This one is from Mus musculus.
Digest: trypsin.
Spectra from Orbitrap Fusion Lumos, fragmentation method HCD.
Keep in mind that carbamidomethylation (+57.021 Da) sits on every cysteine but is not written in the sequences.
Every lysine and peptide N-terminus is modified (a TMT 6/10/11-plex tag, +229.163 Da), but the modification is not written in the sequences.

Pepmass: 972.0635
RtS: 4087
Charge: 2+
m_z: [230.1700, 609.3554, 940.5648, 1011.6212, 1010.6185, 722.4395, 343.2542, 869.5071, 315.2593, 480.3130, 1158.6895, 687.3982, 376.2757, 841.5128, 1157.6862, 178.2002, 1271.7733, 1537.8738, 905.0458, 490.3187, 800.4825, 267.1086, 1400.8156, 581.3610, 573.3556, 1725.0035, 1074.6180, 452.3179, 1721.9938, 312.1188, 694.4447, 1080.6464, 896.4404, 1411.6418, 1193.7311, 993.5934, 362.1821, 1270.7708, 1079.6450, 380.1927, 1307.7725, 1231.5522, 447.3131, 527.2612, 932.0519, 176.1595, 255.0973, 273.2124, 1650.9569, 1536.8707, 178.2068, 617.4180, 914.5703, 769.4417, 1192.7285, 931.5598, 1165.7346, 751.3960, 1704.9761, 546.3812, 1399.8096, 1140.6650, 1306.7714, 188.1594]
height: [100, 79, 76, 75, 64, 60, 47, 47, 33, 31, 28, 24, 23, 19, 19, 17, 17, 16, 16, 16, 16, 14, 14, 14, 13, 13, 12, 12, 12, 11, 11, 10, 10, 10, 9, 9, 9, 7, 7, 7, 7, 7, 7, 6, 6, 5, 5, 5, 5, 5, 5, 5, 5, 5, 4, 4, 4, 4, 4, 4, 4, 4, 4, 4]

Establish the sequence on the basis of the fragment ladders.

For precursor m/z 972.0635 and charge 2+: neutral mass 1942.112 Da.

The y ladder begins at 19.018 (water plus a proton) and is read from the C-terminus:
y1 376.2757: +357.2579 = K(+229.16)
y2 490.3187: +114.0430 = N
y4 751.3960: +261.0773 = a gap that may be C(+57.02) + T, or M(+15.99) + N (this step gives no order)
y 1074.6180: +323.2220 = an unassigned stretch
Step from the last y ion to MH+: 868.50 = an unassigned stretch

b series (read from the N-terminus; start 1.007, a proton):
b1 343.2542: +342.2469 = L/I with the terminal +229.16
b2 480.3130: +137.0588 = H
b3 609.3554: +129.0424 = E
b4 722.4395: +113.0841 = L/I
b5 869.5071: +147.0676 = F
b7 1079.6450: +210.1379 = a gap that may be L/I + P (this step gives no order)
b8 1192.7285: +113.0835 = L/I
b9 1306.7714: +114.0429 = N
Interval from the last b ion to the full peptide (MH+ less H2O): 618.34 = an unassigned stretch

Joining the ladders at b 1306.7714 and y 490.3187: 147.04 = M(+15.99)

Reading, N- to C-terminus: LHELF{210.1379}LNM[Oxidation]NK (unresolved stretches are given as masses). Mass does not tell L from I, so L stands for either.

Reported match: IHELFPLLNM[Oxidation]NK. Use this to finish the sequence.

The gap of 210.1379 is PL, calculated 210.137.
Whole peptide: calculated 1942.112 Da, measured 1942.112.

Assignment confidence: 99%
Annotation: [(230.1700, "tag ion"), (609.3554, "b3"), (1011.6212, "y7-64 iso1"), (1010.6185, "y7-64"), (722.4395, "b4"), (343.2542, "b1"), (869.5071, "b5"), (315.2593, "a1"), (480.3130, "b2"), (687.3982, "y4-64"), (376.2757, "y1"), (841.5128, "a5"), (1157.6862, "y8-64"), (490.3187, "y2"), (800.4825, "y5-64"), (581.3610, "a3"), (573.3556, "y3-64"), (1074.6180, "y7"), (452.3179, "a2"), (694.4447, "a4"), (1080.6464, "b7 iso1"), (362.1821, "internal HEL-18"), (1270.7708, "y9-64"), (1079.6450, "b7"), (380.1927, "internal HEL"), (527.2612, "internal HELF"), (1536.8707, "y11-64"), (1192.7285, "b8"), (751.3960, "y4"), (1399.8096, "y10-64"), (1306.7714, "b9")]